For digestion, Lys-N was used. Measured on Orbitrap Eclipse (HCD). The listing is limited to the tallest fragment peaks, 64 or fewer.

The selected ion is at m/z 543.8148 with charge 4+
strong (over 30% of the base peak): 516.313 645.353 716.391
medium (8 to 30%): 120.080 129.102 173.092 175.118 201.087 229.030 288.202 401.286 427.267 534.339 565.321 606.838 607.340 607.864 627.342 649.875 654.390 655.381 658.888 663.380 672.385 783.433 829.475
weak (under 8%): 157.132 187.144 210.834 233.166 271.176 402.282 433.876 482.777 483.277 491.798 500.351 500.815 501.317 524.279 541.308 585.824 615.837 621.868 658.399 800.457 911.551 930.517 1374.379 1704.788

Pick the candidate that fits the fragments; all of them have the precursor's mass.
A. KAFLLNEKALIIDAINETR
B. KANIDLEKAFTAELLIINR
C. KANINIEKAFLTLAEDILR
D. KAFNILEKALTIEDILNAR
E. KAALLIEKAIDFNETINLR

Answer: C
Count of matched b and y ions: 1 for A, 5 for B, 15 for C, 1 for D and 4 for E.

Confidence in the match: 99%
Interpreted peaks:
120.080  immonium F
173.092  internal-AE-28
175.118  y1
201.087  internal-AE
271.176  y2-17
288.202  y2
401.286  y3
427.267  b4
482.777  b9-18^2
483.277  b9-17^2
516.313  y4
524.279  b5-17
541.308  b5
565.321  b10^2
621.868  b11^2
627.342  y5-18
645.353  y5
654.390  b6
663.380  b12-18^2
672.385  b12^2
716.391  y6
783.433  b7
829.475  y7
930.517  y8